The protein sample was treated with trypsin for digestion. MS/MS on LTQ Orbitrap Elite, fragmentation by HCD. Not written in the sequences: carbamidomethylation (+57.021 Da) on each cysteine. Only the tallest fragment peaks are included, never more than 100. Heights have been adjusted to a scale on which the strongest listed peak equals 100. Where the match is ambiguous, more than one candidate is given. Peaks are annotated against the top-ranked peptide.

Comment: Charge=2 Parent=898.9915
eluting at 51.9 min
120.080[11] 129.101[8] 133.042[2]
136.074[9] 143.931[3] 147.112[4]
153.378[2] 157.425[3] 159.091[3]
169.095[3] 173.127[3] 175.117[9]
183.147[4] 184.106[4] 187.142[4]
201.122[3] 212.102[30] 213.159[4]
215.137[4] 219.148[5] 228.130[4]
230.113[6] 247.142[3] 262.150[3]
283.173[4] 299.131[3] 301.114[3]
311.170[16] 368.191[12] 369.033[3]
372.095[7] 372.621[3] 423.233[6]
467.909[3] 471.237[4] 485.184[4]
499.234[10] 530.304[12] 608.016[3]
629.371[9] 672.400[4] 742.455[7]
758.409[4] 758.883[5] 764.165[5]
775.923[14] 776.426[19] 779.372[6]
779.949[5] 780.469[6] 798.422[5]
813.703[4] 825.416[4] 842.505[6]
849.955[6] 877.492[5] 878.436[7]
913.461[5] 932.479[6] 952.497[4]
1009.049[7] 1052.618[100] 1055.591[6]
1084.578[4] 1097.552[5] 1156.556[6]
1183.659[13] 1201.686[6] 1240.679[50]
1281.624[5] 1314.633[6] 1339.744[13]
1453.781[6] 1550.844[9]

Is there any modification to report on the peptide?
No, none to report.

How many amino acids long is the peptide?
The peptide is 17 residues long.

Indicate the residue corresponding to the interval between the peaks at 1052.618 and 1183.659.
Measured gap 131.041 versus residue mass 131.040: a match to methionine (M).

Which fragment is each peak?
175.117 -> y1, 530.304 -> y5, 629.371 -> y6, 742.455 -> y7, 1052.618 -> y10, 1183.659 -> y11, 1240.679 -> y12, 1339.744 -> y13, 1453.781 -> y14, 1550.844 -> y15, 775.923 -> y15^2, 247.142 -> b2, 219.148 -> a2, 184.106 -> internal PN-CO, 212.102 -> internal PN, 213.159 -> internal VL, 311.170 -> internal PNV, 368.191 -> internal PNVG, 499.234 -> internal PNVGM, 120.080 -> immonium F, 776.426 -> y15^2+i

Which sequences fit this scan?
#1 VFPNVGMPNVLVGLQGR 99%

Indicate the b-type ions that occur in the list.
b2.

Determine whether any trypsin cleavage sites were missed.
None present.